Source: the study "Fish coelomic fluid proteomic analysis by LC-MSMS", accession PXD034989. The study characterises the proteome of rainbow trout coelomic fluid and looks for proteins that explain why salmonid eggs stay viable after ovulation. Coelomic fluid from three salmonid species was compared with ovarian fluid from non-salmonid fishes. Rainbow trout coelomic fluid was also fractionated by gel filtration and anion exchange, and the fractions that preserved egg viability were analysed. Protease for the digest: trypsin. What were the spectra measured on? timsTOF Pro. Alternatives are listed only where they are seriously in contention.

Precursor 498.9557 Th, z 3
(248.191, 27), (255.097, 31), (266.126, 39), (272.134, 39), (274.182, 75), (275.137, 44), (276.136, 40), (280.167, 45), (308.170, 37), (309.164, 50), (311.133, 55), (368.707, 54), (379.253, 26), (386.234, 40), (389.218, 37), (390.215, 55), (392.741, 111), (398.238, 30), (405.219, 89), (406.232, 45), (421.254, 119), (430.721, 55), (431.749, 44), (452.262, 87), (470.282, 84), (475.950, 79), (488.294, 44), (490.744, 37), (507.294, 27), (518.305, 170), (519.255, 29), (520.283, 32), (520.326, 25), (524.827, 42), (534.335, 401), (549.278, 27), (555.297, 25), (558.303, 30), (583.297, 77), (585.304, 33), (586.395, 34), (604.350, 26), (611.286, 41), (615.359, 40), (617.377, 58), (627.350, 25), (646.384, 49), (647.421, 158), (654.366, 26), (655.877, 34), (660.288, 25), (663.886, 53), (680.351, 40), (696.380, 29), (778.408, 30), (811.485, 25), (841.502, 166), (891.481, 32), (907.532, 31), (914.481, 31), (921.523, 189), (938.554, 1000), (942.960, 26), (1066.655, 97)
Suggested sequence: APPYKPGHILVFR
Reliability: 99%
Modified residues: none; Molecular formula: C73H111N19O15; Precursor error: -3.6 ppm; Intensity explained: 57%; Bond coverage: 9 of 12; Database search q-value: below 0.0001; Measured neutral mass: 1493.845 Da
Annotated peaks: y3 at 421.254 | y4 at 534.335 | y5 at 647.421 | y6(2+) at 392.741 | y7 at 841.502 | y8 at 938.554 | y9 at 1066.655 | y10(2+) at 615.359 | y11(2+) at 663.886 | y8-17 at 921.523 | internal GHI at 308.170 | internal PYK at 389.218 | internal PGHIL at 518.305 | internal PGHILV at 617.377 | internal PYKPGH at 680.351